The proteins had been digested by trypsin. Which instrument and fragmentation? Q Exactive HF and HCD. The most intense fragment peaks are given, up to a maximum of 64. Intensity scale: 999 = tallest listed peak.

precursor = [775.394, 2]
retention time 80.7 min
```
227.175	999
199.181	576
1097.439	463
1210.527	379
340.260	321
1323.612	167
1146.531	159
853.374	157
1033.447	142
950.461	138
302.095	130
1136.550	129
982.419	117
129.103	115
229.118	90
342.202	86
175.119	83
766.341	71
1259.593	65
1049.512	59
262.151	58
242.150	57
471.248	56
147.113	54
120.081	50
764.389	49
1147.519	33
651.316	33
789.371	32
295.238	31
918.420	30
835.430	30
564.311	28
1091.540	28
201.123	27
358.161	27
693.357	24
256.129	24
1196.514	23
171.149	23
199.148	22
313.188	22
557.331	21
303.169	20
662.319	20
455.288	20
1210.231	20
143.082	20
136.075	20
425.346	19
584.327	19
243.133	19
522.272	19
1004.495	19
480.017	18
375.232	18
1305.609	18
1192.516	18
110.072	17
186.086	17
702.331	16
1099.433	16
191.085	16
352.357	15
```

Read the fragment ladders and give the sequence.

For precursor m/z 775.394 and charge 2+: neutral mass 1548.773 Da.

Starting from water plus a proton (19.018), the y series reads from the C-terminus:
y1 175.119: +156.101 = R
y2 262.151: +87.032 = S
y3 375.232: +113.081 = L/I
y4 522.272: +147.040 = M(+15.99)
y5 651.316: +129.044 = E
y6 766.341: +115.025 = D
y7 853.374: +87.033 = S
y8 982.419: +129.045 = E
y9 1097.439: +115.020 = D
y10 1210.527: +113.088 = L/I
y11 1323.612: +113.085 = L/I
The gap from the last y ion to the whole peptide (MH+) is 226.17, which corresponds to possibly L/I + L/I

Stepping through the b ions from the N-terminus, beginning from a proton (1.007):
b2 227.175: +226.168 = possibly L/I + L/I
b3 340.260: +113.085 = L/I

Partial sequence: {226.168}LLDESDEM(ox)LSR. Each L may be isoleucine.

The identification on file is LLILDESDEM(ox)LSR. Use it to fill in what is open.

Gap 226.168 -> LL (226.168)
Whole peptide: calculated 1548.771 Da, measured 1548.773.

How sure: firm
Marked peaks: 175.119 is y1, 262.151 is y2, 375.232 is y3, 522.272 is y4, 651.316 is y5, 766.341 is y6, 853.374 is y7, 982.419 is y8, 1097.439 is y9, 1210.527 is y10, 1323.612 is y11, 227.175 is b2, 340.260 is b3, 789.371 is y7-CH4SO, 918.420 is y8-CH4SO, 1033.447 is y9-CH4SO, 1146.531 is y10-CH4SO, 1192.516 is y10-H2O, 1305.609 is y11-H2O, 199.181 is a2, 201.123 is int LS, 229.118 is int LD, 342.202 is int ILD, 358.161 is int LDE, 455.288 is int LILD, 471.248 is int ILDE